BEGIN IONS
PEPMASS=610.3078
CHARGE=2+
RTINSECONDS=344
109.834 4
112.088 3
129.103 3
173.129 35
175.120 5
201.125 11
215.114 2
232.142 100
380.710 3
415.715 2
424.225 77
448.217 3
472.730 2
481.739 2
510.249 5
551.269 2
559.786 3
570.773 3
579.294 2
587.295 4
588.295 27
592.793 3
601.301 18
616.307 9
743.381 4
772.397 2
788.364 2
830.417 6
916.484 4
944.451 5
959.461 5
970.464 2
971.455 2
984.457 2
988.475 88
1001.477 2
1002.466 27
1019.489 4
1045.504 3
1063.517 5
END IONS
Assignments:
- y1, 175.120
- y2, 232.142
- y4, 448.217
- y7 2+, 380.710
- y8 2+, 424.225
- y9 2+, 481.739
- y10, 1019.489
- y10 2+, 510.249
- y11 2+, 559.786
- b2, 201.125
- b8, 772.397
- b10, 988.475
- b11, 1045.504
- y2-NH3, 215.114
- y5-NH3, 587.295
- y7-NH3, 743.381
- y8-NH3, 830.417
- y8-NH3 2+, 415.715
- y9-H2O, 944.451
- y9-H2O 2+, 472.730
- y10-H2O, 1001.477
- y10-NH3, 1002.466
- y11-NH3 2+, 551.269
- b10-H2O, 970.464
- b10-NH3, 971.455
- a2, 173.129
- p-H2O 2+, 601.301
- Imm-R-NH3, 112.088
Sequence: TVGDSGVRTDGR [very high, 99%]
PTMs: none
Calculated monoisotopic mass: 1218.5953 Da
Error: +4.7 ppm
Share of listed intensity explained: 86%
Bonds covered: 8 of 11
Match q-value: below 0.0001
Protein: UPF0251 protein DEACI_1024 (DEACI_1024, A0A8S0WWQ1)

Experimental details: Origin (species): Acididesulfobacillus acetoxydans. Sample conditions: strain: DSM 29876; material: cells; medium: anoxic basal medium with glycerol and yeast extract; time: mid-exponential phase; treatment: nitrate as electron acceptor (20 mM nitrate). The proteins were cleaved with trypsin. Recorded with HCD fragmentation (instrument: Orbitrap Exploris 480).